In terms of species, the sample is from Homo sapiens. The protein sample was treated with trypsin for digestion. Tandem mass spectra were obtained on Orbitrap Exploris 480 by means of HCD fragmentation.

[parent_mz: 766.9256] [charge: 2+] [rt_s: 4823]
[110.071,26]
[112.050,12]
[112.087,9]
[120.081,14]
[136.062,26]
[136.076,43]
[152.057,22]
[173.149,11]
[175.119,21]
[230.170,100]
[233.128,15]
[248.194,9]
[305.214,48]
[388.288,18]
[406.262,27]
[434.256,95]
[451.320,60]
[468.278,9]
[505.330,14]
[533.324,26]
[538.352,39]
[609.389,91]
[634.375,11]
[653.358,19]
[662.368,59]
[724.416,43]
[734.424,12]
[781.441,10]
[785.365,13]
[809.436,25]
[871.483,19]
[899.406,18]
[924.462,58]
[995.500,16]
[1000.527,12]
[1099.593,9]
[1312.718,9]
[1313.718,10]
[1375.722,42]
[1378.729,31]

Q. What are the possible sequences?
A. [TMTpro]-EVEFDASK[TMTpro]
Reliability: 0.99

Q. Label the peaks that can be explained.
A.
m/z 120.081: F immonium
m/z 305.214: tag ion
m/z 406.262: a1
m/z 434.256: b1
m/z 451.320: y1
m/z 505.330: a2
m/z 533.324: b2
m/z 538.352: y2
m/z 609.389: y3
m/z 634.375: a3
m/z 662.368: b3
m/z 724.416: y4
m/z 781.441: a4
m/z 809.436: b4
m/z 871.483: y5
m/z 924.462: b5
m/z 995.500: b6
m/z 1000.527: y6
m/z 1099.593: y7